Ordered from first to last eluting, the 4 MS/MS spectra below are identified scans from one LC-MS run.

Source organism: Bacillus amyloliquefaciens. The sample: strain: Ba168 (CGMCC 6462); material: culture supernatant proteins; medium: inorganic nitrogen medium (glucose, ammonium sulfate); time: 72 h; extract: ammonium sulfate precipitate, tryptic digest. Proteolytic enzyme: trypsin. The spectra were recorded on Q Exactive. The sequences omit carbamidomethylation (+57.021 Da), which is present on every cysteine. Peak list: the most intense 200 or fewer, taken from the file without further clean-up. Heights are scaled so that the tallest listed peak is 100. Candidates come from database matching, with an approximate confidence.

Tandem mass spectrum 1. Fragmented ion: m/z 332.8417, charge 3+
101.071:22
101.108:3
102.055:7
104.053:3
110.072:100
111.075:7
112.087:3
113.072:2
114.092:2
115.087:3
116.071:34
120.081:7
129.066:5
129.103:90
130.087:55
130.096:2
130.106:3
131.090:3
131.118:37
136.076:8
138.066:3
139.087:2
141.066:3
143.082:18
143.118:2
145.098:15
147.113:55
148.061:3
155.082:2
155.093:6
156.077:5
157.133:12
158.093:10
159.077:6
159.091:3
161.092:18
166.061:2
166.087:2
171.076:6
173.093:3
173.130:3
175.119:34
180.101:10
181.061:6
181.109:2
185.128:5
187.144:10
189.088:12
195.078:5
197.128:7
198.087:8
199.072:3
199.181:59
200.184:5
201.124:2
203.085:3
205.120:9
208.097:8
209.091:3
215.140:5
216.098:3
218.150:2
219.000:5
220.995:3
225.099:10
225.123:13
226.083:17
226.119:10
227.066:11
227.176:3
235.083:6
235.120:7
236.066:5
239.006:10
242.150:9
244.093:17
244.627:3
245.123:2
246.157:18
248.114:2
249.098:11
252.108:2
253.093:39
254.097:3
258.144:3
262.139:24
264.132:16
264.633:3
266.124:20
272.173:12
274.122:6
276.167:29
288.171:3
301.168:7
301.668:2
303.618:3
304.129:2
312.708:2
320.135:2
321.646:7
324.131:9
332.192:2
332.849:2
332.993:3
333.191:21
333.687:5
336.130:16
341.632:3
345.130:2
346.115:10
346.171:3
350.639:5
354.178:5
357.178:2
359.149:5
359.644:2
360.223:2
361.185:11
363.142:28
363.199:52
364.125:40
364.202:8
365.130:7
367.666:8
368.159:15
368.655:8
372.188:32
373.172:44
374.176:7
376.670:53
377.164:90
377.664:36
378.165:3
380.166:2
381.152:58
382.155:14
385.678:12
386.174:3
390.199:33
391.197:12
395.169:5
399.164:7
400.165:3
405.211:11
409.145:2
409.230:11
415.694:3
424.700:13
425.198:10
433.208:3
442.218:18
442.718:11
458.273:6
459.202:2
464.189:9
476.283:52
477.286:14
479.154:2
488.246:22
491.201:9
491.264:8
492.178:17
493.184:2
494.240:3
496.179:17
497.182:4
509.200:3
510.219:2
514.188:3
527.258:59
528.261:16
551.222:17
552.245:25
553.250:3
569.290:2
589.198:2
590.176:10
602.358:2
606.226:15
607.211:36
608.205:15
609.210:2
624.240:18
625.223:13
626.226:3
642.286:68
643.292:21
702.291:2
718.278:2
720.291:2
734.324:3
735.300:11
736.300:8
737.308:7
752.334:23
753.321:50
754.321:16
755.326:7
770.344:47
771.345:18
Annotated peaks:
147.113,y1 +K
262.139,y2 +D
390.199,y3 +Q
527.258,y4 +H
264.132,y4²⁺
642.286,y5 +D
321.646,y5²⁺
770.344,y6 +Q
385.678,y6²⁺
442.218,y7²⁺ +I
227.176,b2 +II
129.103,y1-H2O
130.087,y1-NH3
372.188,y3-H2O
373.172,y3-NH3
752.334,y6-H2O
753.321,y6-NH3
376.670,y6-H2O²⁺
377.164,y6-NH3²⁺
433.208,y7-H2O²⁺
199.181,a2
357.178,internal IQD
381.152,internal QDH
494.240,internal IQDH
496.179,internal DHQD
101.071,immonium Q
101.108,immonium K
110.072,immonium H
111.075,immonium H isotope
130.106,y1-H2O isotope
131.090,y1-NH3 isotope
200.184,a2 isotope
264.633,y4²⁺ isotope
374.176,y3-NH3 isotope
377.664,y6-NH3²⁺ isotope
378.165,y6-NH3²⁺ 2nd isotope
382.155,internal QDH isotope
442.718,y7²⁺ isotope
497.182,internal DHQD isotope
528.261,y4 isotope
643.292,y5 isotope
754.321,y6-NH3 isotope
755.326,y6-NH3 2nd isotope
771.345,y6 isotope
Hits:
- IIQDHQDK - 99%
Modifications: none
Precursor mass error: -0.3 ppm

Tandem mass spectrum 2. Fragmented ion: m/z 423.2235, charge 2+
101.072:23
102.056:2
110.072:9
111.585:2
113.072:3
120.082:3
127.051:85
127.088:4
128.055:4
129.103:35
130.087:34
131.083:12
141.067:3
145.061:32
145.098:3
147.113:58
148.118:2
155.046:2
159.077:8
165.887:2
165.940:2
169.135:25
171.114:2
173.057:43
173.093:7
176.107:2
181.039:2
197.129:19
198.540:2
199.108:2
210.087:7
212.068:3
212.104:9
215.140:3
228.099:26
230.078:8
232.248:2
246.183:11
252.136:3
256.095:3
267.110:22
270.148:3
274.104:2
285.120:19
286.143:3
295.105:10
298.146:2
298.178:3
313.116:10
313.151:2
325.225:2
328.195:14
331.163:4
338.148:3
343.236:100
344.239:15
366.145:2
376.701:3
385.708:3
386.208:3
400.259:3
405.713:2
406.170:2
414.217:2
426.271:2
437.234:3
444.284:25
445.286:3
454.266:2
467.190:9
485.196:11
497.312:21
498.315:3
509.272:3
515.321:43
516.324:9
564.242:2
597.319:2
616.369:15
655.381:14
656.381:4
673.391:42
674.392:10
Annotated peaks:
147.113,y1 +K
246.183,y2 +V
343.236,y3 +P
444.284,y4 +T
515.321,y5 +A
616.369,y6 +T
673.391,y7 +G
173.057,b2 +GD
230.078,b3 +G
129.103,y1-H2O
130.087,y1-NH3
325.225,y3-H2O
426.271,y4-H2O
497.312,y5-H2O
655.381,y7-H2O
328.195,y7-H2O²⁺
385.708,y8-H2O²⁺
155.046,b2-H2O
212.068,b3-H2O
313.116,b4-H2O
145.061,a2
414.217,precursor-H2O²⁺
131.083,internal GT-CO
141.067,internal GT-H2O
145.098,internal TA-CO
159.077,internal GT
169.135,internal PV-CO
171.114,internal TP-CO
173.093,internal TA
197.129,internal PV
199.108,internal TP
252.136,internal ATP-H2O
256.095,internal DGT-H2O
270.148,internal ATP
274.104,internal DGT
298.178,internal TPV
331.163,internal GTAT
148.118,y1 isotope
344.239,y3 isotope
445.286,y4 isotope
498.315,y5-H2O isotope
516.324,y5 isotope
656.381,y7-H2O isotope
674.392,y7 isotope
Hits:
- GDGTATPVK - 99%
Modifications: none
Precursor mass error: +4.0 ppm

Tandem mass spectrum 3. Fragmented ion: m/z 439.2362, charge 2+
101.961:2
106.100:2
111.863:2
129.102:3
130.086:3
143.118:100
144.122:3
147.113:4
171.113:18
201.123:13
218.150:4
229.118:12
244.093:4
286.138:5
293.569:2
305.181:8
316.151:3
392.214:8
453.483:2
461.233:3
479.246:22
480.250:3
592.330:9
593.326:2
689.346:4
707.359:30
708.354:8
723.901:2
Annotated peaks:
147.113,y1 +K
218.150,y2 +A
305.181,y3 +S
392.214,y4 +S
479.246,y5 +S
592.330,y6 +I
707.359,y7 +D
171.113,b2 +GI
286.138,b3 +D
129.102,y1-H2O
130.086,y1-NH3
201.123,y2-NH3
461.233,y5-H2O
689.346,y7-H2O
143.118,a2
229.118,internal ID
316.151,internal DIS
144.122,a2 isotope
480.250,y5 isotope
Hits:
- GIDISSSAK - 99%
Modifications: none
Precursor mass error: +2.9 ppm

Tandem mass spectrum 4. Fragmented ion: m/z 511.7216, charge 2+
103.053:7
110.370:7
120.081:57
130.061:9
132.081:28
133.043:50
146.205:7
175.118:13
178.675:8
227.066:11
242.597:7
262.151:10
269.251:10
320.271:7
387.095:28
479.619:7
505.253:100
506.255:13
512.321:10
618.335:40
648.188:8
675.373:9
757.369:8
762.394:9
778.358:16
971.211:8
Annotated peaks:
175.118,y1 +R
262.151,y2 +S
505.253,y4 +GW
618.335,y5 +I
778.358,y6 +C
227.066,b2-H2O
387.095,b3-H2O
133.043,immonium C(cam)
506.255,y4 isotope
Hits:
- EDCIGWSR - 99%
Modifications: only the fixed ones
Precursor mass error: -0.1 ppm